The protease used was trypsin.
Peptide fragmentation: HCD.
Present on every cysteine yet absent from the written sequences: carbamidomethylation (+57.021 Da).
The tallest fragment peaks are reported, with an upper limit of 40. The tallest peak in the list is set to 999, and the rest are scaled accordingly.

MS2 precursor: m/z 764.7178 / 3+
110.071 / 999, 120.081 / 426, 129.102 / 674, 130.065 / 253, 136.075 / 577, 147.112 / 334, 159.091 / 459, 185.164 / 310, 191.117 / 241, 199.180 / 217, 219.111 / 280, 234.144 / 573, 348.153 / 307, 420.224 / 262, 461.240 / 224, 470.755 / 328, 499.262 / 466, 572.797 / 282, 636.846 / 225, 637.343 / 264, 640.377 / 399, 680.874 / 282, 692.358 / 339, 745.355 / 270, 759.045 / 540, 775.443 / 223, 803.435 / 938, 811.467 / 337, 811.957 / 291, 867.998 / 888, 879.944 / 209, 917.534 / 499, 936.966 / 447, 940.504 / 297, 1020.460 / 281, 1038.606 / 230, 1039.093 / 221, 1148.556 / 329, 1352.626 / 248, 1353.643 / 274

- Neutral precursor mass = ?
  The expression (m/z − 1.00728) × 3 evaluates to 2291.132 Da.

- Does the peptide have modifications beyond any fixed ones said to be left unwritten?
  None to report.

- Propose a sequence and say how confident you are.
  #1 RATTPLYHGFKEVEENWSK (prob. 99%)

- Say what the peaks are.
  110.071 = imm(H), 803.435 = b7, 129.102 = y1-H2O, 136.075 = imm(Y), 234.144 = y2, 759.045 = parent-NH3 3+, 499.262 = b9 2+, 159.091 = imm(W), 936.966 = b16 2+, 120.081 = imm(F), 640.377 = b6, 692.358 = b12-H2O 2+, 147.112 = y1, 1148.556 = y9, 470.755 = b8 2+, 940.504 = b8, 572.797 = b10 2+, 1020.460 = y8, 745.355 = y12 2+, 637.343 = b11 2+ 13C, 420.224 = y3, 636.846 = b11 2+, 775.443 = a7, 879.944 = b15 2+

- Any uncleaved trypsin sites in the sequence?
  After R1 and K11; 2 in total.

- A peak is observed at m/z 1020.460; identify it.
  The peak at m/z 1020.460 is y8: the last 8 residues (EVEENWSK), charge 1+.